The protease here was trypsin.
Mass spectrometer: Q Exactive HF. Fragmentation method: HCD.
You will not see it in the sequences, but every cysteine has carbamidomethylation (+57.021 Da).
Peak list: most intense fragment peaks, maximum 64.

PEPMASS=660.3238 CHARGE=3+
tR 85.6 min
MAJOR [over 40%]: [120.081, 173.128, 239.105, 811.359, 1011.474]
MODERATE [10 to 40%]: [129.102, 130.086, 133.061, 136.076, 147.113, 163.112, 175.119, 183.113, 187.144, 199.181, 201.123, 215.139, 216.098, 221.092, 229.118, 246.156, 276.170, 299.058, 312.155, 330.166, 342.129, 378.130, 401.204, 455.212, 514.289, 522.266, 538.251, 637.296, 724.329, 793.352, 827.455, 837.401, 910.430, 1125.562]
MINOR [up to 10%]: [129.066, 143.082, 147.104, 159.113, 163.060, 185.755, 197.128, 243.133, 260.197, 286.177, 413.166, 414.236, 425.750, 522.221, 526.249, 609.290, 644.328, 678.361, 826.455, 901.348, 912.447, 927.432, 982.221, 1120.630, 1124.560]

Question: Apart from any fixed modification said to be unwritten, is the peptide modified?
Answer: No, nothing to report.

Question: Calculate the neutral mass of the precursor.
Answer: It comes to 1977.950 Da, via (m/z − 1.00728) × 3.

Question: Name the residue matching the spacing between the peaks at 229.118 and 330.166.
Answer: With a residue mass of 101.048, threonine (T) matches the gap of 101.048.

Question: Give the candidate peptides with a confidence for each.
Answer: IDTIAPDEITVSSDFEAR (0.99)

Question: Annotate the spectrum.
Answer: y1 175.119 | y2 246.156 | y4 522.266 | y5 637.296 | y6 724.329 | y7 811.359 | y8 910.430 | y9 1011.474 | y10 1124.560 | b2 229.118 | b3 330.166 | b5 514.289 | y7-18 793.352 | b3-18 312.155 | b8-18 837.401 | a2 201.123 | internal TI-28 187.144 | internal TI-18 197.128 | internal TI 215.139 | internal EI 243.133 | internal TIA 286.177 | internal PDE 342.129 | internal DTIA 401.204 | internal APDE 413.166 | internal PDEI 455.212 | imm(F) 120.081 | y10 13C 1125.562

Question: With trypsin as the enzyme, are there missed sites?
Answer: No.